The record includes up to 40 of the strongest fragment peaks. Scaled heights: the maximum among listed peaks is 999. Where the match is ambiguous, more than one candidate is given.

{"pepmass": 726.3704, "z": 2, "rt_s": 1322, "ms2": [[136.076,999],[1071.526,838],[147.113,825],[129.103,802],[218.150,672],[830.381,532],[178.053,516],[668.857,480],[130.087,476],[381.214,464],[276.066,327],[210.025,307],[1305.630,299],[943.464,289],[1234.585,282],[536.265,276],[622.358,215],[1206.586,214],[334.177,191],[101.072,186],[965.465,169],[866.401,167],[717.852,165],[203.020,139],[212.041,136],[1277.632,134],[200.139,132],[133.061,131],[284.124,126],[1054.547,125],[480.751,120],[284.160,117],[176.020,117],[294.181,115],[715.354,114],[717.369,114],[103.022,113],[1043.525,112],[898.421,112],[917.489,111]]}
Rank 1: DC[+57.0215]LGRLDLQYAK (confident)
Modifications: carbamidomethylation on C2
Monoisotopic mass: 1450.7238 Da
Cleavages seen: 8 of 11
From protein: Plectin (PLEC, Q15149)
Location: 729-740
Species: Homo sapiens
Precursor neutral mass: 1450.726 Da
Order not fixed by the main ion series: L3-L6
Fragment assignments: imm. Q = 101.072 | y1-H2O = 129.103 | y1-NH3 = 130.087 | imm. Y = 136.076 | y1 = 147.113 | y2-H2O = 200.139 | y2 = 218.150 | b2 = 276.066 | y3 = 381.214 | b9++ = 536.265 | y5 = 622.358 | y11++ = 668.857 | b6 = 715.354 | p-H2O++ = 717.369 | p-NH3++ = 717.852 | b7 = 830.381 | b8 = 943.464 | a9 = 1043.525 | b9 = 1071.526 | b10 = 1234.585 | a11 = 1277.632 | b11 = 1305.630

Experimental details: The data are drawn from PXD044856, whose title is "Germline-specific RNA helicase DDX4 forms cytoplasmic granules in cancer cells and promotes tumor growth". Biological source: Homo sapiens. Sample details: treatment: anti-DDX4 immunoprecipitation; extract: immunoprecipitate. The proteins underwent trypsin digestion. Instrument and fragmentation method: LTQ Orbitrap Elite, HCD.